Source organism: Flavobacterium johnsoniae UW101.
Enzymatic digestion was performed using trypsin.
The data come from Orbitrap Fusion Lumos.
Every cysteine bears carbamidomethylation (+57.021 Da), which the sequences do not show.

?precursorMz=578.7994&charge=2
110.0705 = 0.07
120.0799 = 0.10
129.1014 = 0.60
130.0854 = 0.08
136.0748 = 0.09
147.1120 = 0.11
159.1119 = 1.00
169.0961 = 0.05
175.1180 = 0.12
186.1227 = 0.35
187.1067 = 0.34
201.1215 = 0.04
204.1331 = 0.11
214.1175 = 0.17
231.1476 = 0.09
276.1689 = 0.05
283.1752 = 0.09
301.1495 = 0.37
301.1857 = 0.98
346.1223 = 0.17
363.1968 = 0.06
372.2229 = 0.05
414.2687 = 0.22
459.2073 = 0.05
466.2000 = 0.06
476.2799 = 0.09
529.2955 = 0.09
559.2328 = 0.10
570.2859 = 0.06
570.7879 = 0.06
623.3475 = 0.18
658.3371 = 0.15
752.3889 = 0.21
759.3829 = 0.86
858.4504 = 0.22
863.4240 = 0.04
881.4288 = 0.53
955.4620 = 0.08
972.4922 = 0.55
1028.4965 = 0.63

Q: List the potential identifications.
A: KFEEFLTSR
Chance of being right: 99%

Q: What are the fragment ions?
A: 120.08 = imm(F); 175.12 = y1; 276.17 = b2; 363.20 = y3; 476.28 = y4; 570.29 = precursor-NH3++; 570.79 = precursor-NH3++ isotope; 623.35 = y5; 752.39 = y6; 863.42 = y7-H2O; 881.43 = y7; 1028.50 = y8

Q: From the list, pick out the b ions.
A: b2.